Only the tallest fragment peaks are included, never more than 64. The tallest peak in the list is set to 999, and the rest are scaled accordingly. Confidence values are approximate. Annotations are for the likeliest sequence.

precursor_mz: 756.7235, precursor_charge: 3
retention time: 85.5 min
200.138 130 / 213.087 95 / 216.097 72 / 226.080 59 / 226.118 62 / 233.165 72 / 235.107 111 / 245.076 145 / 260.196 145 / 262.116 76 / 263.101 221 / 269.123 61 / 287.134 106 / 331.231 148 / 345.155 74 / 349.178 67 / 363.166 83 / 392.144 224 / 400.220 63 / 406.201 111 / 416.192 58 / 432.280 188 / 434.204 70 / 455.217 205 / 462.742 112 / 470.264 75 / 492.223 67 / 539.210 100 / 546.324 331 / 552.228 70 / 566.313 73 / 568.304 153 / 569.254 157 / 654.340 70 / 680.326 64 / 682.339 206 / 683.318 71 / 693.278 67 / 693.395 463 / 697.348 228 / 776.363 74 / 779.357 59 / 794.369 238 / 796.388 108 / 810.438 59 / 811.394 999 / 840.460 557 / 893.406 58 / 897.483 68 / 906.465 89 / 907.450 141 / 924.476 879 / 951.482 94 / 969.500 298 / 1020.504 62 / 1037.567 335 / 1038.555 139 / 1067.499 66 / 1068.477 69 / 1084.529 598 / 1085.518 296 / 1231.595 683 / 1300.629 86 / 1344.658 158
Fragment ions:
* 260.196 = y2 +IK
* 331.231 = y3 +A
* 432.280 = y4 +T
* 546.324 = y5 +N
* 693.395 = y6 +F
* 840.460 = y7 +F
* 969.500 = y8 +E
* 1084.529 = y9 +D
* 1231.595 = y10 +F
* 455.217 = b4
* 568.304 = b5 +L
* 697.348 = b6 +E
* 349.178 = b6(2+)
* 811.394 = b7 +N
* 406.201 = b7(2+)
* 924.476 = b8 +L
* 462.742 = b8(2+)
* 1037.567 = b9 +L
* 951.482 = y8-H2O
* 1067.499 = y9-NH3
* 226.118 = b2-NH3
* 680.326 = b6-NH3
* 794.369 = b7-NH3
* 906.465 = b8-H2O
* 907.450 = b8-NH3
* 213.087 = int. PD
* 216.097 = int. NT
* 235.107 = int. FD-CO
* 245.076 = int. DE
* 262.116 = int. FN
* 263.101 = int. FD
* 269.123 = int. NTA-H2O
* 287.134 = int. NTA
* 345.155 = int. FNT-H2O
* 363.166 = int. FNT
* 392.144 = int. FDE
* 400.220 = int. NTAI
* 434.204 = int. FNTA
* 539.210 = int. FDEF
* 569.254 = int. PDLEN
* 682.339 = int. PDLENL
Match: KNPDLENLLFDEFFNTAIK - 99%
Monoisotopic mass: 2267.1474 Da | Mass error: +0.6 ppm | Backbone bonds with an ion: 14 of 18 | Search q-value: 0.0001 | From protein: 6-phosphogluconate dehydrogenase, decarboxylating (ASPBRDRAFT_70964, A0A1L9V0W5) | Neutral mass: 2267.149 Da | Order not shown by the fragments: K1-D4, I18-K19

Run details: Sampled organism(s): Aspergillus brasiliensis CBS 101740. Recorded for this sample: strain: CBS 101740; material: conidia; treatment: untreated control; dose: 0 J/cm2. The protease here was trypsin. Instrument of acquisition: Q Exactive HF.